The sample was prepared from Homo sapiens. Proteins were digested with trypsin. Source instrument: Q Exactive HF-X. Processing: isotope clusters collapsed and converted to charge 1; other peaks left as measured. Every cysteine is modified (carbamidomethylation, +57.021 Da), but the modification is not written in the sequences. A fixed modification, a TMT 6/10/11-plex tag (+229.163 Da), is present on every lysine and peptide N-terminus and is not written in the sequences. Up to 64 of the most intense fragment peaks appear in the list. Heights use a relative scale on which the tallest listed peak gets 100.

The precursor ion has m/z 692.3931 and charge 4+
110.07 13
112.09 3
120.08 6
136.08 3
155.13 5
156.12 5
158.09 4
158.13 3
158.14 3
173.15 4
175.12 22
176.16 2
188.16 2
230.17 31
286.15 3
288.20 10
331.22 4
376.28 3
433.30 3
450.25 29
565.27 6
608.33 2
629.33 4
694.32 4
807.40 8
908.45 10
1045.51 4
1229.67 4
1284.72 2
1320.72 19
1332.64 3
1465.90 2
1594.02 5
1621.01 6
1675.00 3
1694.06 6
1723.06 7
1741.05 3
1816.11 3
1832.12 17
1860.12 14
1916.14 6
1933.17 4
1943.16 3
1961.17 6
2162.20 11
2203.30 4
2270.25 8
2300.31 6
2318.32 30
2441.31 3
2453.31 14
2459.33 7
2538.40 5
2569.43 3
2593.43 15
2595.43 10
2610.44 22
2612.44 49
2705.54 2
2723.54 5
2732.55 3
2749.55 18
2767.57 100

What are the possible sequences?
TYNLKKGQTHTLEDFQR
Est. probability: 0.99
Also possible: none in contention

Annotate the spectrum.
ion	m/z
imm(H)	110.07
imm(R-NH3)	112.09
imm(F)	120.08
imm(Y)	136.08
y1-NH3	158.09
y1	175.12
tag ion	230.17
y2-NH3	286.15
b1	331.22
y3	450.25
y4	565.27
b3	608.33
y5	694.32
y6	807.40
y7	908.45
y8	1045.51
b8	1621.01

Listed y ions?
y1, y3, y4, y5, y6, y7 and y8.

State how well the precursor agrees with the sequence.
Since the calculated m/z is 692.3931, the error works out to 0.0 ppm.

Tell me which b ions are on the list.
b1, b3 and b8.